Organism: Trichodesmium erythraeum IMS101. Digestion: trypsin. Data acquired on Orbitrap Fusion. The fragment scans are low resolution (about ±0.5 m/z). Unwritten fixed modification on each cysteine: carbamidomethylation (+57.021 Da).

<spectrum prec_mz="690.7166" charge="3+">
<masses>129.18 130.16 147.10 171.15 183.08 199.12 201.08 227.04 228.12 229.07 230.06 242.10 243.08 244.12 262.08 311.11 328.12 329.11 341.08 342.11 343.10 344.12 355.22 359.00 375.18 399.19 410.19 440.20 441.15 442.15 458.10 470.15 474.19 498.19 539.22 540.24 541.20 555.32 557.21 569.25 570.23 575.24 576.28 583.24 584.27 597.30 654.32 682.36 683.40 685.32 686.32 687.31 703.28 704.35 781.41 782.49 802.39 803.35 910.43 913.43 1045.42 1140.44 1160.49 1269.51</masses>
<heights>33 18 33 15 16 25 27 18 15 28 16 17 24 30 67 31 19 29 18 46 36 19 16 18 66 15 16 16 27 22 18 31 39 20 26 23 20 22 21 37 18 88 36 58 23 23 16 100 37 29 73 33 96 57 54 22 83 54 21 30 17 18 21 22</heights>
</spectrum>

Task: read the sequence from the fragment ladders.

Precursor m/z = 690.7166, charge = 3+, neutral mass = 2069.128 Da.

y ladder, read from the C-terminal end, beginning with water plus a proton (19.018):
y1 147.10: +128.08 = K/Q
y2 262.08: +114.98 = D
y3 375.18: +113.10 = L/I
y4 474.19: +99.01 = V
y5 575.24: +101.05 = T
y6 703.28: +128.04 = K/Q
y7 802.39: +99.11 = V
y9 1045.42: +243.03 = perhaps D + K/Q, or E + N, or G + W, or R + S (order unknown)
y10 1160.49: +115.07 = D
Intact peptide (MH+) less the final y ion: 909.65 = unidentified residues

Start at 1.007 (a proton) and follow the b series from the N-terminus:
b2 242.10: +241.09 = perhaps K/Q + L/I (order unknown)
b3 355.22: +113.12 = L/I
b5 583.24: +228.02 = perhaps D + L/I, or E + V, or M + P, or N + N (order unknown)
b6 682.36: +99.12 = V
b7 781.41: +99.05 = V
b8 910.43: +129.02 = E
b10 1140.44: +230.01 = perhaps D + D, or E + T, or M + V (order unknown)

Between the cleavages of b 1140.44 and y 1045.42, by the precursor mass: 114.72 = D
Between the cleavages of b 1140.44 and y 802.39, by the precursor mass: 128.31 = K/Q

These singly charged ions give only part of the sequence: {241.09}L{228.02}VVEDD(K/Q)V(K/Q)TVLD(K/Q). Any L could be I.

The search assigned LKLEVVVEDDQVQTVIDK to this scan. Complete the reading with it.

241.09 = LK (calculated 241.179)
228.02 = EV (calculated 228.111)
Peptide mass: 2069.126 Da (calculated).

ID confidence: firm
Interpreted peaks:
  147.10 y1+
  262.08 y2+
  375.18 y3+
  474.19 y4+
  575.24 y5+
  703.28 y6+
  802.39 y7+
  1045.42 y9+
  1160.49 y10+
  242.10 b2+
  355.22 b3+
  243.08 b4++
  583.24 b5+
  682.36 b6+
  342.11 b6++
  781.41 b7+
  910.43 b8+
  1140.44 b10+
  557.21 y5-H2O+
  913.43 y8-NH3+
  555.32 a5+
  576.28 y5+ isotope
  584.27 b5+ isotope
  683.40 b6+ isotope
  704.35 y6+ isotope
  782.49 b7+ isotope
  803.35 y7+ isotope